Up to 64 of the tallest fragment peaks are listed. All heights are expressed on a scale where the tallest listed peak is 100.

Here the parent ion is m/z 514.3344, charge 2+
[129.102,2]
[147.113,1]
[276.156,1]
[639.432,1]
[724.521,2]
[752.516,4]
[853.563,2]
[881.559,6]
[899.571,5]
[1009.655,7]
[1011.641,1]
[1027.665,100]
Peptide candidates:
* RVIAKALEK: 90%
* KAARVIIEK: 5%
The evidence is split between these peptides.
Chemical formula: C46H86N14O12
Precursor mass error: -0.7 ppm
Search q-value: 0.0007
Protein's organism: Homo sapiens
Observed mass: 1026.654 Da
Assignments for the leading candidate: y1 (147.11), y2 (276.16), b6 (639.43), b7 (752.52), b8 (881.56), y1-H2O (129.10), a7 (724.52), a8 (853.56), p (1027.67)

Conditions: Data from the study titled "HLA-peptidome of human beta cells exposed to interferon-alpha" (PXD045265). Sample organism: Homo sapiens. Immunopeptidomics of the human ECN90 beta-cell line, resting or exposed to interferon-alpha, to see how the cytokine changes the HLA class I peptide repertoire. Only interferon-alpha-treated runs are present in this subset, with biological replicates split into odd and even HPLC fractions. Experimental condition: strain: ECN90 beta-cell line; material: pancreatic beta cells; treatment: interferon-alpha; fraction: even HPLC fractions pool. Prep note: protease digestion skipped. MS/MS acquired on Q Exactive HF.